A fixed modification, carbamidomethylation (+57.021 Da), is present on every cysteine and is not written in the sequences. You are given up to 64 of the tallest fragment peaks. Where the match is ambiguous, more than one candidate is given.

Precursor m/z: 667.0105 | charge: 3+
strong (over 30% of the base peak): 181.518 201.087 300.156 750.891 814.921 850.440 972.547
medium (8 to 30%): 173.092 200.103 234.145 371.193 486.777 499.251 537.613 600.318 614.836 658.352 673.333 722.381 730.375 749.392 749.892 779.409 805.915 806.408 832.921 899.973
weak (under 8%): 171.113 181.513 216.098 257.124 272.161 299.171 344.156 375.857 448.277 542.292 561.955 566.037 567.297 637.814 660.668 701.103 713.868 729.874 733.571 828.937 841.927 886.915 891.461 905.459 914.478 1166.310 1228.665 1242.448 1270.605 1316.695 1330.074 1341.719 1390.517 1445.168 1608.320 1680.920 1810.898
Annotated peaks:
* 234.145 = y2
* 448.277 = y4
* 972.547 = y9
* 486.777 = y9++
* 1228.665 = y12
* 614.836 = y12++
* 658.352 = y13++
* 722.381 = y14++
* 750.891 = y15++
* 814.921 = y16++
* 850.440 = y17++
* 567.297 = y17+++
* 899.973 = y18++
* 600.318 = y18+++
* 201.087 = b2
* 300.156 = b3
* 371.193 = b4
* 499.251 = b5
* 542.292 = y10-NH3++
* 713.868 = y14-NH3++
* 805.915 = y16-H2O++
* 806.408 = y16-NH3++
* 841.927 = y17-NH3++
* 891.461 = y18-NH3++
* 173.092 = a2
* 272.161 = a3
* 171.113 = int. VA
* 200.103 = int. AQ
* 216.098 = int. QS
* 257.124 = int. AQG
* 299.171 = int. VAQ
* 344.156 = int. QSGA
Proposed sequence: AEVAQGQSGAQPGVRDTLSK - near certain
Modifications: none | Calculated monoisotopic mass: 1998.0130 Da | Precursor mass error: -1.7 ppm | Backbone bonds with an ion: 10 of 19 | Protein: BRO1 domain-containing protein (CHLRE_01g004350v5, A0A2K3E4X9) | Taxon: Chlamydomonas reinhardtii | Precursor neutral mass: 1998.010 Da | Residues whose order the peaks leave open: A1-E2, G9-Q11, P12-D16, T17-L18, S19-K20

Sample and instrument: Organism(s): Chlamydomonas reinhardtii. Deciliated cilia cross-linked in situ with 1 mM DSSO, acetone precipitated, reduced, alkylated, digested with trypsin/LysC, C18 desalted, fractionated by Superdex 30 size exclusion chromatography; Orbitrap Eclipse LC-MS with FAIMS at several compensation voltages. Enzyme: trypsin. The spectra were recorded on Orbitrap Eclipse.